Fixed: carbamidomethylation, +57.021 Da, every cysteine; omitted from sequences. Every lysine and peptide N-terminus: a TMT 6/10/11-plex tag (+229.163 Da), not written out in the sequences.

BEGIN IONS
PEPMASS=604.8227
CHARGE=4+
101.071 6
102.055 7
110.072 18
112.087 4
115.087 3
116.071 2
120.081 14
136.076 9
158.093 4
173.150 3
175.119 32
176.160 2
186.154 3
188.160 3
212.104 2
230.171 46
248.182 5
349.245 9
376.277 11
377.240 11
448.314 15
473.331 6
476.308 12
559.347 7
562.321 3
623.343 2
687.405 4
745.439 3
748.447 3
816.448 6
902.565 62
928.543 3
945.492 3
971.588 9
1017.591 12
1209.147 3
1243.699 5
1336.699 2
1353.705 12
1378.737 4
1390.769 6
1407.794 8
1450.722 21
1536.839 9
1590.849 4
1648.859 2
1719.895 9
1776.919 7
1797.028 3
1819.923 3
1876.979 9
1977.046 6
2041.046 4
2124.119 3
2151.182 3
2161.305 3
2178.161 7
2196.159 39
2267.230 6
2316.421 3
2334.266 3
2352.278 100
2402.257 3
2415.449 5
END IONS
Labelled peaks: y1 +R 175.119; y6 902.565; y7 +D 1017.591; y10 +FSR 1407.794; y11 +E 1536.839; b1 +F 377.240; b2 +V 476.308; b3 +M(ox) 623.343; y1-NH3 158.093; y9-NH3 1243.699; y10-NH3 1390.769; y12-NH3 1648.859; y13-NH3 1776.919; y14-CH4SO 1876.979; b3-CH4SO 559.347; b4-CH4SO 687.405; b5-CH4SO 816.448; b6-CH4SO 945.492; b10-CH4SO 1450.722; b15-CH4SO 2178.161; a1 349.245; a2 448.314; Imm-Q 101.071; Imm-E 102.055; Imm-R-NH3 112.087; Imm-F 120.081; cleaved tag 230.171
Proposed peptide: FVM(ox)QEEFSRDGKALER
Chance of being right: 99%
Cleavages seen: 8 of 15
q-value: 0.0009
From protein: Protein disulfide-isomerase A3 (PDIA3, P30101)
Residues: 336-351
Species: Homo sapiens
Measured neutral mass: 2415.262 Da
Stretches of unproven order: Q4-E5, F7-R9, G11-E15

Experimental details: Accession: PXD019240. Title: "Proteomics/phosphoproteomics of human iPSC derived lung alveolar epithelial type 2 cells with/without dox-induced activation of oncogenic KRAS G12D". Sample origin: Homo sapiens. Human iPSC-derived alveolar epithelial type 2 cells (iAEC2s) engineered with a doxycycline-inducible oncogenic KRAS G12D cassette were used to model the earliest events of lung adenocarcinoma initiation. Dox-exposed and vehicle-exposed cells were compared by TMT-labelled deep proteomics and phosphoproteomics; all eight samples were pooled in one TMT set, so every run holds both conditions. The digest was prepared with trypsin. Acquisition was done on Q Exactive HF-X. The software merged each recognised isotope cluster into one peak at charge 1.